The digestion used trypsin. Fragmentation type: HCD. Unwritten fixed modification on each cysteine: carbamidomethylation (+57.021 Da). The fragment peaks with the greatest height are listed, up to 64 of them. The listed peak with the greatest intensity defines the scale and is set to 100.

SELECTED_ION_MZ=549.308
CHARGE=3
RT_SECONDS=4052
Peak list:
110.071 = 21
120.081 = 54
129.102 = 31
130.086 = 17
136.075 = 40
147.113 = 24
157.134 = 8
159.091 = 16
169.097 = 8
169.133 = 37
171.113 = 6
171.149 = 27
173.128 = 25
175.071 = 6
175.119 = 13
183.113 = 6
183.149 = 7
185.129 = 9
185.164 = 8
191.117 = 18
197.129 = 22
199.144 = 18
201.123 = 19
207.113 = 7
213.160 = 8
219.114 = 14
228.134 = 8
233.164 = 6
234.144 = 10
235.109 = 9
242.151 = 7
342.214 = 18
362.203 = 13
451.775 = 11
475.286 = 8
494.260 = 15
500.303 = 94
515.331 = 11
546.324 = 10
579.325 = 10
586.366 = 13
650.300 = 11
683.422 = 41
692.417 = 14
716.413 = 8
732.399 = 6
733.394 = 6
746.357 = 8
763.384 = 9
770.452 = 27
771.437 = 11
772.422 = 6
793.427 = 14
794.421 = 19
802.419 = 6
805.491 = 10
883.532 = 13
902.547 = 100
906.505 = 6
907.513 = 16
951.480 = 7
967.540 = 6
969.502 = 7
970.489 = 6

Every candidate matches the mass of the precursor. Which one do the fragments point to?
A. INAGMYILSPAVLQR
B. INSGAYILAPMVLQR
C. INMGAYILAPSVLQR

INAGMYILSPAVLQR, listed as A.

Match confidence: 99%
Fragment ions: 136.075: imm(Y); 175.119: y(1); 228.134: b(2); 342.214: y(6)++; 515.331: y(4); 586.366: y(5); 650.300: b(6); 683.422: y(6); 746.357: b(7)-NH3; 763.384: b(7); 770.452: y(7); 883.532: y(8)